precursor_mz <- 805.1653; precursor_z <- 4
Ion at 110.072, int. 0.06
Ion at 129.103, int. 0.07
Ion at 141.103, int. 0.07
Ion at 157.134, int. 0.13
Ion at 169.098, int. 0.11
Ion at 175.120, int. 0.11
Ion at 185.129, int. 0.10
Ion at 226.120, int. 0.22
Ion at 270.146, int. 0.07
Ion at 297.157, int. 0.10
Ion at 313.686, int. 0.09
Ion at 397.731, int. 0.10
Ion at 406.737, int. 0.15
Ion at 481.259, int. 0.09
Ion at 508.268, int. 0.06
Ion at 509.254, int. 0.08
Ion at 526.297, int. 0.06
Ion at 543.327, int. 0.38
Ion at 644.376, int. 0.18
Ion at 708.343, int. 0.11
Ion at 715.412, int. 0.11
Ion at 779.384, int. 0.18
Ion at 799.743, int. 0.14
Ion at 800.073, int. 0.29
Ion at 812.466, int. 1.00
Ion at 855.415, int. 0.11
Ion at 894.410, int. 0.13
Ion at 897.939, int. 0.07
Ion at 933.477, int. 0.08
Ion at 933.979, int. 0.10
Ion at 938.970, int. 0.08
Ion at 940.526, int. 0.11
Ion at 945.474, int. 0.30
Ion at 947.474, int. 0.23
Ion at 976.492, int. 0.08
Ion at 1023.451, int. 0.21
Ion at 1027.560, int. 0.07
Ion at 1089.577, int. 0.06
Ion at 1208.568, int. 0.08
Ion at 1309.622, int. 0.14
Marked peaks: Imm-H = 110.072, int(AP-28) = 141.103, a_2 = 157.134, int(AP) = 169.098, y_1 = 175.120, b_2 = 185.129, int(PQ) = 226.120, int(PAT) = 270.146, int(PQA) = 297.157, y_6-18^2 = 313.686, y_8-18^2 = 397.731, y_8^2 = 406.737, y_5-17 = 526.297, y_5 = 543.327, y_6 = 644.376, y_7 = 715.412, y_8 = 812.466, b_18^2 = 897.939, b_19-17^2 = 938.970, y_10 = 940.526, b_19^2 = 947.474, y_11 = 1027.560
Proposed peptide: ALLGTVNGGPQHWHDGPGVPQASGAPATPSALR isolated at M+1 (high, 90%)
Mods: none; Share of listed intensity explained: 61%; Protein: Zinc transporter ZIP1 (SLC39A1, Q9NY26); Position in protein: 147-179; Observed mass: 3216.632 Da (M+1 peak); Residues whose order the peaks leave open: A1-L2, L3-G18, P20-A22, G24-A25, P29-L32

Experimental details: The sample is from Homo sapiens. Proteolysis was carried out with trypsin. MS/MS fragmentation: HCD.